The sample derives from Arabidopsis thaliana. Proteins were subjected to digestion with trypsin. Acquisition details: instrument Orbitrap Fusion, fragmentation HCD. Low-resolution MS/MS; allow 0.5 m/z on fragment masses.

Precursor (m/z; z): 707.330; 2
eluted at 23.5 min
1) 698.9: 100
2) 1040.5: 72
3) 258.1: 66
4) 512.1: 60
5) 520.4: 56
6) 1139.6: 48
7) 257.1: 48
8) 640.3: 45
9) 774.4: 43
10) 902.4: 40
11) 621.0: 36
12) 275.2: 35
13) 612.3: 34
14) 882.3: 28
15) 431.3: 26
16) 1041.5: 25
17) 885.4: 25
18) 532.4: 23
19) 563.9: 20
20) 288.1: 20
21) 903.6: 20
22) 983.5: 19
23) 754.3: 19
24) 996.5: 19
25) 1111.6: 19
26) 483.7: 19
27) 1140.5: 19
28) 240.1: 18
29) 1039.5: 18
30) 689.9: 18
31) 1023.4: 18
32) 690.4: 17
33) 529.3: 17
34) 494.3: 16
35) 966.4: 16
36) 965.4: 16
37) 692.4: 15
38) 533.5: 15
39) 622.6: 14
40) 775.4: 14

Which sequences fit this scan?
1. (+42.01)-MNSHQNQTGVQK [very high]

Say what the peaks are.
m/z 257.1: y2-H2O
m/z 275.2: y2
m/z 288.1: b2
m/z 431.3: y4
m/z 494.3: b4-H2O
m/z 512.1: b4
m/z 520.4: y9 2+
m/z 532.4: y5
m/z 563.9: y10 2+
m/z 612.3: a5
m/z 621.0: y11 2+
m/z 640.3: b5
m/z 754.3: b6
m/z 774.4: y7
m/z 775.4: y7 iso1
m/z 882.3: b7
m/z 885.4: y8-NH3
m/z 902.4: y8
m/z 903.6: y8 iso1
m/z 965.4: b8-H2O
m/z 966.4: b8-NH3
m/z 983.5: b8
m/z 1023.4: b9-NH3
m/z 1039.5: y9
m/z 1040.5: b9
m/z 1041.5: b9 iso1
m/z 1139.6: b10
m/z 1140.5: b10 iso1

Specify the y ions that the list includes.
y2, y4, y5, y7, y8, y9, y10 and y11.

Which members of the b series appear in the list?
b2, b4, b5, b6, b7, b8, b9 and b10.